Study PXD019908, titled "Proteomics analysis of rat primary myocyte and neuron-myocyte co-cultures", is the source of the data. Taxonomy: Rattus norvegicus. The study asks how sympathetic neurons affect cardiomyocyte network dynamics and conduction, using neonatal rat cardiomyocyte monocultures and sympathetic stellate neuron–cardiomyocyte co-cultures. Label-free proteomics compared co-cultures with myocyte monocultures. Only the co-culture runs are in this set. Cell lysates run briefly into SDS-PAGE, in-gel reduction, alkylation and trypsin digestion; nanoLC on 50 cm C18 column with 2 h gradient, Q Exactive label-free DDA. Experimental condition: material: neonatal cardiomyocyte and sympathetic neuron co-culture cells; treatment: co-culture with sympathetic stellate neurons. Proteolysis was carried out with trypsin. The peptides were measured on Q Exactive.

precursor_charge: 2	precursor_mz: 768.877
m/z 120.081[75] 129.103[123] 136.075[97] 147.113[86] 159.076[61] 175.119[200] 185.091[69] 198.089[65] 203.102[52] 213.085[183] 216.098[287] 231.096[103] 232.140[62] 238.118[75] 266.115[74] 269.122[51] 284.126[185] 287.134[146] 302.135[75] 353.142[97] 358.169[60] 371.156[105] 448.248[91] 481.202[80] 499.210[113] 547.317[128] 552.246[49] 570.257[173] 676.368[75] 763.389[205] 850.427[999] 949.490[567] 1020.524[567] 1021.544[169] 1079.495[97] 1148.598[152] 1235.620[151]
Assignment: ETASQAVSSEVSSVR (high)
Modified residues: none; Formula: C61H105N19O27; Explained intensity: 81%; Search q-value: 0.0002; From protein: Protein phosphatase 4, regulatory subunit 2 (Ppp4r2, D4A8H5); Taxon: Rattus norvegicus; Order taken from the database: E1-T2, S12-V14
Explained peaks:
850.427,y8
949.490,y9
1020.524,y10
216.098,int(SQ)
763.389,y7
175.119,y1
284.126,b3-H2O
213.085,b2-H2O
570.257,b6-H2O
1148.598,y11
1235.620,y12
287.134,int(ASQ)
547.317,y5
499.210,b5-H2O
371.156,b4-H2O
231.096,b2
448.248,y4
302.135,b3
676.368,y6
198.089,int(SQ-H2O)
159.076,int(AS)
358.169,int(ASQA)
203.102,a2
269.122,int(ASQ-H2O)